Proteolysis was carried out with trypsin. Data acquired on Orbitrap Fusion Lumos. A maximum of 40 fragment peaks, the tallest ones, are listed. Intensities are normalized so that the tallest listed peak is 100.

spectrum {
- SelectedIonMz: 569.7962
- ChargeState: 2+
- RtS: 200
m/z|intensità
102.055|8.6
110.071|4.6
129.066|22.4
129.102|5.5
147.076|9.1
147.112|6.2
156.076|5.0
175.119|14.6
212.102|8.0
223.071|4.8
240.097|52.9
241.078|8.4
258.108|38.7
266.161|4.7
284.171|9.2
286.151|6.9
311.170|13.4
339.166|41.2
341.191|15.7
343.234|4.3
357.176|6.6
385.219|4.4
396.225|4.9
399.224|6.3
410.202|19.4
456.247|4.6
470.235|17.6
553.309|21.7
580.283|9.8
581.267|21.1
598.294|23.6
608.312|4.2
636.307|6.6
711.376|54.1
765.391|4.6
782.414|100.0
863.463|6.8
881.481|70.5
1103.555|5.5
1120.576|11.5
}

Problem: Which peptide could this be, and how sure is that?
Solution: EQVALQEGHK (confidence 99%)

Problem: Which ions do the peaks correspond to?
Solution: y7 782.414; y8 881.481; y6 711.376; b2-H2O 240.097; b3-H2O 339.166; b2 258.108; y5 598.294; y5-NH3 581.267; b4-H2O 410.202; y4 470.235; y3 341.191; y5-H2O 580.283; y2 284.171; a1 102.055; b2-NH3 241.078; y8-H2O 863.463; b3 357.176; y1 147.112; y1-H2O 129.102; y2-H2O 266.161; y7-NH3 765.391; H immonium 110.071

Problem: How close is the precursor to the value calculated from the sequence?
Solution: Error 0.0 ppm vs. calculated m/z 569.7962.

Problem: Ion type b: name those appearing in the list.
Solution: b2 and b3.